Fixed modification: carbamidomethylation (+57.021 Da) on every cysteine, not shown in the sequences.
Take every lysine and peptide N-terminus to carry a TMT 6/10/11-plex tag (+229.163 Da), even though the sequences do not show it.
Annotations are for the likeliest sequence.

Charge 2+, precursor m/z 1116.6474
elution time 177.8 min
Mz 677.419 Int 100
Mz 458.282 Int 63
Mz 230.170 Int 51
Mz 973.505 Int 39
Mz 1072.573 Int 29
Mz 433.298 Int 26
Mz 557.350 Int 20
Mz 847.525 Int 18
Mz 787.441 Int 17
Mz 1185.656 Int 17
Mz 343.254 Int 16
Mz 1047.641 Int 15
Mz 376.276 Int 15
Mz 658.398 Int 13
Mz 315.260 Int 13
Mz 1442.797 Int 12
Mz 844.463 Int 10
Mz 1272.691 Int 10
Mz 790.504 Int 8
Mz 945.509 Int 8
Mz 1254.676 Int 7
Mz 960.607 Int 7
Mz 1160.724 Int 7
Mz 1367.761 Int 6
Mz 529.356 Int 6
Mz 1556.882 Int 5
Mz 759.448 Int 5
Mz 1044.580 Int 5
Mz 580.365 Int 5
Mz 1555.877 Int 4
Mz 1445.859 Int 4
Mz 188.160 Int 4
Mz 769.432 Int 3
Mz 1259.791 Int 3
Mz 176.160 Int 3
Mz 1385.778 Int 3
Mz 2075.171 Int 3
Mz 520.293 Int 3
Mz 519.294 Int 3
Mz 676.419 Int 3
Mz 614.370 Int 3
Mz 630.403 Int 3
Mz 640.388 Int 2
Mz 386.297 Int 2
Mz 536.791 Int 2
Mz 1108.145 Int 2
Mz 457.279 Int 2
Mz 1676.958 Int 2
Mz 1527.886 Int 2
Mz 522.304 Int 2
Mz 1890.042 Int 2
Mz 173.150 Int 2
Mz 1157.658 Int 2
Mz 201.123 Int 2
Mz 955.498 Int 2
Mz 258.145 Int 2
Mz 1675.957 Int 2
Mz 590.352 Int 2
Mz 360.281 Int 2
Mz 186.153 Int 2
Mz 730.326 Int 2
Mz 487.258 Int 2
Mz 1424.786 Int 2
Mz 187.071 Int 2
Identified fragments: y1 +K (376.276) | y2 +G (433.298) | y3 +F (580.365) | y4 +P (677.419) | y5 +L (790.504) | y6 +G (847.525) | y7 +L (960.607) | y8 +S (1047.641) | y9 +I (1160.724) | y10 +V (1259.791) | y10(2+) (630.403) | y12 +GE (1445.859) | y14 +TE (1675.957) | y16 +DV (1890.042) | b1 +I (343.254) | b2 +D (458.282) | b3 +V (557.350) | b4 +T (658.398) | b5 +E (787.441) | b6 +G (844.463) | b7 +E (973.505) | b8 +V (1072.573) | b9 +I (1185.656) | b10 +S (1272.691) | b11 +L (1385.778) | b12 +G (1442.797) | b13 +L (1555.877) | y13-H2O (1556.882) | b4-H2O (640.388) | b5-H2O (769.432) | b7-H2O (955.498) | b10-H2O (1254.676) | b11-H2O (1367.761) | b12-H2O (1424.786) | a1 (315.260) | a3 (529.356) | a5 (759.448) | a7 (945.509) | a8 (1044.580) | a9 (1157.658) | a13 (1527.886) | precursor-NH3(2+) (1108.145) | int(EG) (187.071) | int(VT) (201.123) | int(SLG) (258.145) | tag ion (230.170) | y14 M+1 (1676.958)
Assignment: IDVTEGEVISLGLPFGK (prob. 0.99)
Modified residues: only the fixed ones; Elemental formula: C97[13C]8H172N20[15N]2O30; Precursor mass error: -0.7 ppm; Bond coverage: 16 of 16; Taxon: Homo sapiens; Measured neutral mass: 2231.280 Da; Specificity: one end was not made by the enzyme

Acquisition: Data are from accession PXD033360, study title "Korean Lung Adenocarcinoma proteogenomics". Sample: Homo sapiens. Sample conditions: material: lung tissue; clinical group: never-smoker lung adenocarcinoma without EGFR or ALK alteration; extract: tryptic peptides, high-pH reversed-phase fraction, global proteome; fraction: 7. The protein sample was treated with trypsin for digestion. How were the spectra acquired? On Q Exactive, using HCD.